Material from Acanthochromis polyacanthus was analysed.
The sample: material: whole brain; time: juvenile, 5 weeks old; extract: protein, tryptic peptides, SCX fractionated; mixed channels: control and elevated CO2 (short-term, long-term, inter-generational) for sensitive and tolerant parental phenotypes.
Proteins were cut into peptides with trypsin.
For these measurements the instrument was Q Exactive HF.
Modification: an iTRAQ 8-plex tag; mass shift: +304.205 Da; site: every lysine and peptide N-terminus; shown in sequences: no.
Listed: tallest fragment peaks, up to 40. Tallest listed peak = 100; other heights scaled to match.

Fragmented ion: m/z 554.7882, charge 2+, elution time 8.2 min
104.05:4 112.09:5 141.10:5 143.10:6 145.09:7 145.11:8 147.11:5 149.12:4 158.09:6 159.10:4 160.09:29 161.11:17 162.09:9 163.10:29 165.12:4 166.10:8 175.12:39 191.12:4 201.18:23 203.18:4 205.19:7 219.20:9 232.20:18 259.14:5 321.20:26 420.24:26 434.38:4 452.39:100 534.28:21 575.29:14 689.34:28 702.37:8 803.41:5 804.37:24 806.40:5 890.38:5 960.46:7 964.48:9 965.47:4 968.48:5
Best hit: DNPAMTR
Confidence in the match: 0.95
Elemental formula: C38[13C]7H77N14[15N]O15S; Precursor mass error: -2.8 ppm; Explained intensity: 29%; Cleavages seen: 4 of 6; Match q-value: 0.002; Residues the ladder does not order: P3-A4, M5-T6
Matched peaks:
104.05 4 immonium M
112.09 5 immonium R-NH3
141.10 5 n/a
143.10 6 n/a
145.09 7 n/a
145.11 8 n/a
147.11 5 n/a
149.12 4 n/a
158.09 6 y1-NH3
159.10 4 n/a
160.09 29 n/a
161.11 17 n/a
162.09 9 n/a
163.10 29 n/a
165.12 4 n/a
166.10 8 n/a
175.12 39 y1
191.12 4 n/a
201.18 23 n/a
203.18 4 n/a
205.19 7 n/a
219.20 9 n/a
232.20 18 n/a
259.14 5 y2-NH3
321.20 26 n/a
420.24 26 b1
434.38 4 n/a
452.39 100 n/a
534.28 21 b2
575.29 14 y5
689.34 28 y6
702.37 8 b4
803.41 5 n/a
804.37 24 n/a
806.40 5 n/a
890.38 5 n/a
960.46 7 n/a
964.48 9 n/a
965.47 4 n/a
968.48 5 n/a